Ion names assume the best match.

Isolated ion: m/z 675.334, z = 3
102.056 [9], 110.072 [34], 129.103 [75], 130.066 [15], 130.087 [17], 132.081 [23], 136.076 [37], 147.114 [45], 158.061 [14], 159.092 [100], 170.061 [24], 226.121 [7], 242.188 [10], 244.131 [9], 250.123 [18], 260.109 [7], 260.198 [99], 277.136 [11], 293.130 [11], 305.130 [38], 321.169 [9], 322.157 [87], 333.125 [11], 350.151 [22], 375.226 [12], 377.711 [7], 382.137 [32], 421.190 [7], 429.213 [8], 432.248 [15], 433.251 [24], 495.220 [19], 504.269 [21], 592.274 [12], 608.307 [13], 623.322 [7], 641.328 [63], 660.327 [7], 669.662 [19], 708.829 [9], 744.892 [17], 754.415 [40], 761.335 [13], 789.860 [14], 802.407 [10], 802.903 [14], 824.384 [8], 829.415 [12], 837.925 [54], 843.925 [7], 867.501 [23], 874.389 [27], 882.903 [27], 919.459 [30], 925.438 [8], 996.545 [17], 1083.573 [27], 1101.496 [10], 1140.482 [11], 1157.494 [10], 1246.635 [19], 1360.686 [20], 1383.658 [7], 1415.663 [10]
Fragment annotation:
- y1 +K, 147.114
- y2 +L, 260.198
- y3 +D, 375.226
- y4 +E, 504.269
- y5 +H, 641.328
- y5²⁺, 321.169
- y6 +L, 754.415
- y6²⁺, 377.711
- y7 +L, 867.501
- y8 +E, 996.545
- y9 +S, 1083.573
- y10 +Y, 1246.635
- y11 +N, 1360.686
- y12²⁺ +K, 744.892
- y13²⁺ +D, 802.407
- y14²⁺ +A, 837.925
- y15²⁺ +Y, 919.459
- b2 +WY, 350.151
- b3 +A, 421.190
- b9, 1157.494
- b11 +LL, 1383.658
- b14²⁺ +HED, 882.903
- y1-H2O, 129.103
- y1-NH3, 130.087
- y2-H2O, 242.188
- y5-H2O, 623.322
- y14-NH3²⁺, 829.415
- b6-NH3, 761.335
- b9-NH3, 1140.482
- b14-NH3²⁺, 874.389
- a2, 322.157
- precursor-NH3³⁺, 669.662
- internal DK, 244.131
- internal HED, 382.137
- internal ADKN, 429.213
- internal LHED, 495.220
- Imm-E, 102.056
- Imm-H, 110.072
- Imm-Y, 136.076
- Imm-W, 159.092
- y13²⁺ iso1, 802.903
ID: WYADKNYSELLHEDLK - 99%
Modified residues: none
Molecular formula: C93H134N22O29
Bond coverage: 15 of 15
Protein match: Small ribosomal subunit protein uS3 (rpsC, A0A8S0XVA3)
Protein's organism: Acididesulfobacillus acetoxydans
Neutral mass: 2022.980 Da
Order taken from the database: none

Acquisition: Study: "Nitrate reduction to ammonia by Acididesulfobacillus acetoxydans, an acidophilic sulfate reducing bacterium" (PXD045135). The sample originates from Acididesulfobacillus acetoxydans. The sample: strain: DSM 29876; material: cells; medium: anoxic basal medium with glycerol and yeast extract; time: mid-exponential phase; treatment: nitrate as electron acceptor (20 mM nitrate). Proteins were proteolysed with trypsin. Instrument: Orbitrap Exploris 480 (fragmentation by HCD).